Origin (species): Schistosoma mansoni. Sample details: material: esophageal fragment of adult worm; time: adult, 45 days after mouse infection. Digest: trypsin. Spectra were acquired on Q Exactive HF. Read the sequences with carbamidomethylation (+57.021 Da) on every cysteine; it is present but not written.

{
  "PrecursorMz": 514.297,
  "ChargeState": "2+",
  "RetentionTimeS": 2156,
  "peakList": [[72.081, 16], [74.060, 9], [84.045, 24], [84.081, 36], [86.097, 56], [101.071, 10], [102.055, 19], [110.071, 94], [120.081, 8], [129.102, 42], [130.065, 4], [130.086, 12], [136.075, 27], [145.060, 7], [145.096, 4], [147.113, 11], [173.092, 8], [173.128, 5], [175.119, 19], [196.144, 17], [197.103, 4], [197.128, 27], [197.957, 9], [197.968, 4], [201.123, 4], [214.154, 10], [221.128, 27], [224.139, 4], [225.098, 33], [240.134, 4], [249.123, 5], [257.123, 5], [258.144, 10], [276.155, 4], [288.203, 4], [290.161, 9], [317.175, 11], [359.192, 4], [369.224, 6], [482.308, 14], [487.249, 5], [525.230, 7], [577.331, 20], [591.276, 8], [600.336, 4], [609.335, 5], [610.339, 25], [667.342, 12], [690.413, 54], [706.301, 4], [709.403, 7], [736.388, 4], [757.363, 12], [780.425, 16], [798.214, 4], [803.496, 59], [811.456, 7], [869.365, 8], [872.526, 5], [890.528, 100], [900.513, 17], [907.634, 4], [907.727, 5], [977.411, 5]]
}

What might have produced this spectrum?
HSILTLTSR (prob. 0.99)

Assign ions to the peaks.
- 74.060: imm. T
- 86.097: imm. L/I
- 110.071: imm. H
- 173.128: internal SI-CO
- 175.119: y(1)
- 197.103: a(2)
- 201.123: internal SI
- 225.098: b(2)
- 577.331: y(5)
- 690.413: y(6)
- 803.496: y(7)
- 872.526: y(8)-H2O
- 890.528: y(8)

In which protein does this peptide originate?
sphingomyelin phosphodiesterase (G4LZ71), residues 412 to 420 (not unique: other genes encoding it, 1).